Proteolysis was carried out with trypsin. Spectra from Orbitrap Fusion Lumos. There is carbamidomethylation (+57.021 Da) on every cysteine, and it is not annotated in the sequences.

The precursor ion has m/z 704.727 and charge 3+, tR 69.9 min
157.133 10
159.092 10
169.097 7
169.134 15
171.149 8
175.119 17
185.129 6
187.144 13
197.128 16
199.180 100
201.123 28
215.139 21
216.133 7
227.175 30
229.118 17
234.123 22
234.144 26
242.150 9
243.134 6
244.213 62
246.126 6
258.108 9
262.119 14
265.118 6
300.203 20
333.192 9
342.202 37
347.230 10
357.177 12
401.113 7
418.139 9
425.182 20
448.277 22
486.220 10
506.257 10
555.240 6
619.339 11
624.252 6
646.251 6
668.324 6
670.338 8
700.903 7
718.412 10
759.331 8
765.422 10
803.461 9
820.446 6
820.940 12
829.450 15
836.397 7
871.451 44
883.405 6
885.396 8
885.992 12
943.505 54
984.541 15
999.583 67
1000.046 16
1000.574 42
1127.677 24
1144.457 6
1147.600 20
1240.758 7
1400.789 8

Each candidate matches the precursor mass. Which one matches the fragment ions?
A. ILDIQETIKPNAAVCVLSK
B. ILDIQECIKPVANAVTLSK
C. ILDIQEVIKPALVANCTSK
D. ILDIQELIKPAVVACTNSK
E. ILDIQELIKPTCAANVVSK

Option B, ILDIQECIKPVANAVTLSK. Counting the matched b and y ions gives 11 for A, 16 for B, 10 for C, 10 for D and 10 for E.

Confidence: 0.99
Fragment assignments:
- 169.134: int(PV-CO)
- 187.144: int(TL-CO)
- 197.128: int(PV)
- 199.180: a2
- 201.123: int(VT)
- 215.139: int(TL)
- 216.133: y2-H2O
- 227.175: b2
- 229.118: int(LD)
- 234.144: y2
- 242.150: int(IQ)
- 258.108: int(QE)
- 342.202: b3
- 347.230: y3
- 357.177: int(DIQ)
- 418.139: int(QEC)
- 448.277: y4
- 486.220: int(DIQE)
- 700.903: y13++
- 765.422: y14++
- 803.461: y8
- 820.446: y15-H2O++
- 820.940: y15-NH3++
- 829.450: y15++
- 885.992: y16++
- 943.505: y17++
- 999.583: y10
- 1000.046: y18++
- 1127.677: y11
- 1240.758: y12
- 1400.789: y13